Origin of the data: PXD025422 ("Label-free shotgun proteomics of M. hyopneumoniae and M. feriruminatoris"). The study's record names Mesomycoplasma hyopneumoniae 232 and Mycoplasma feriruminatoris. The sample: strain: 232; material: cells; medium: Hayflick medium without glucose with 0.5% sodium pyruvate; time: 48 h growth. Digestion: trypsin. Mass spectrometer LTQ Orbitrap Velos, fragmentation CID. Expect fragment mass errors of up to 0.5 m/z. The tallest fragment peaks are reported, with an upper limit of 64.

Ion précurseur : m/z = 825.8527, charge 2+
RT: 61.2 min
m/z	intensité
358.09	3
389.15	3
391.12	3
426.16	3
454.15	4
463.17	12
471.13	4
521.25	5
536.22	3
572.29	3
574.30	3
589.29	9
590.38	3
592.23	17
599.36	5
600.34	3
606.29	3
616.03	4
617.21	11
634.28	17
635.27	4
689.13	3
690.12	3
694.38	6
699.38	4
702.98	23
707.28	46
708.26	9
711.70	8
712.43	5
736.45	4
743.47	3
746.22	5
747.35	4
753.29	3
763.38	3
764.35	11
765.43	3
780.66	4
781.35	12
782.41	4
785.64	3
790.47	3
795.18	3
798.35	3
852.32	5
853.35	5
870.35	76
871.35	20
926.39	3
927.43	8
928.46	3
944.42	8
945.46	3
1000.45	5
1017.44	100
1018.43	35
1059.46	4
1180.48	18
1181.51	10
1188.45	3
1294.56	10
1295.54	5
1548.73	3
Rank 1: LDQNYFYDESNSR
Match probability: 99%
Modifications: none | Explained intensity: 82% | Cleavages seen: 7 of 12 | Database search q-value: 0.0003
Assignments:
| m/z | ion |
|---|---|
| 358.09 | y_3-H2O |
| 454.15 | b_4-NH3 |
| 463.17 | y_4 |
| 471.13 | b_4 |
| 574.30 | y_5-H2O |
| 592.23 | y_5 |
| 606.29 | a_5 |
| 617.21 | b_5-NH3 |
| 634.28 | b_5 |
| 635.27 | b_5+i |
| 702.98 | y_11-H2O^2 |
| 707.28 | y_6 |
| 708.26 | y_6+i |
| 763.38 | b_6-H2O |
| 764.35 | b_6-NH3 |
| 765.43 | b_6-NH3+i |
| 781.35 | b_6 |
| 782.41 | b_6+i |
| 852.32 | y_7-H2O |
| 870.35 | y_7 |
| 871.35 | y_7+i |
| 926.39 | b_7-H2O |
| 927.43 | b_7-NH3 |
| 928.46 | b_7-NH3+i |
| 944.42 | b_7 |
| 945.46 | b_7+i |
| 1000.45 | y_8-NH3 |
| 1017.44 | y_8 |
| 1018.43 | y_8+i |
| 1059.46 | b_8 |
| 1180.48 | y_9 |
| 1181.51 | y_9+i |
| 1188.45 | b_9 |
| 1294.56 | y_10 |
| 1295.54 | y_10+i |